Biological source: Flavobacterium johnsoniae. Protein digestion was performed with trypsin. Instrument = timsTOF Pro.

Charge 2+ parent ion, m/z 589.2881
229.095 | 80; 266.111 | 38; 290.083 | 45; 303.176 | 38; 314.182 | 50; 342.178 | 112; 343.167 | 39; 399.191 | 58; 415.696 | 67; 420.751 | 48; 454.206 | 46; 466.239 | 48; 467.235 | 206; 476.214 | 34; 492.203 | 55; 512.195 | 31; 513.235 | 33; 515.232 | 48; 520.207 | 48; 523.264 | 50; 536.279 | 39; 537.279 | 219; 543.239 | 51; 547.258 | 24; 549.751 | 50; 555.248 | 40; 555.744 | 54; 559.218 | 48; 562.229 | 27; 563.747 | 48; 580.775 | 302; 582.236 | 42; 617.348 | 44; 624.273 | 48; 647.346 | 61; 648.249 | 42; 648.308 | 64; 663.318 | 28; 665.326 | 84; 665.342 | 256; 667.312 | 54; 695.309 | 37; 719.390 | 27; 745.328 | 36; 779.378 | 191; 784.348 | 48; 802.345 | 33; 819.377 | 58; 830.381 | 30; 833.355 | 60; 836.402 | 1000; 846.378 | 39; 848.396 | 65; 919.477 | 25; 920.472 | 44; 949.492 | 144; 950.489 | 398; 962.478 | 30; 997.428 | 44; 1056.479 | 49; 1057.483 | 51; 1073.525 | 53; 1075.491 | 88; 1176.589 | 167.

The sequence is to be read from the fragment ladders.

Neutral precursor mass: 1176.562 Da, from m/z 589.2881 at charge 2+.

Stepping through the y ions from the C-terminus, beginning from water plus a proton (19.018):
y2 303.176: +284.158 = perhaps Q + R (order unknown)
y3 466.239: +163.063 = Y
y4 537.279: +71.040 = A
y5 665.342: +128.063 = Q
y6 779.378: +114.036 = N
y7 836.402: +57.024 = G
y8 949.492: +113.090 = L/I
MH+ minus the last y ion: 228.08 = perhaps M + P, or N + N (order unknown)

b ions, from the N-terminus, starting at a proton (1.007):
b2 229.095: +228.088 = perhaps M + P, or N + N (order unknown)
b3 342.178: +113.083 = L/I
b4 399.191: +57.013 = G
b5 513.235: +114.044 = N

These singly charged ions give only part of the sequence: (228.088 Da)LGNQAY(284.158 Da). Leu and Ile weigh the same, so both are written L.

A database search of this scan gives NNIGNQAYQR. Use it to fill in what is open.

Gap 228.088 -> NN (228.086)
Gap 284.158 -> QR (284.160)
Its calculated mass is 1176.564 Da, and the precursor gives 1176.562.

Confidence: confident, 99%
Explained peaks: 836.402 = y7, 580.775 = precursor-17(2+), 665.342 = y5, 537.279 = y4, 779.378 = y6, 949.492 = y8, 342.178 = b3, 229.095 = b2, 648.308 = y5-17, 399.191 = b4, 819.377 = y7-17, 314.182 = a3, 466.239 = y3, 624.273 = b6-17, 303.176 = y2, 695.309 = b7-17, 513.235 = b5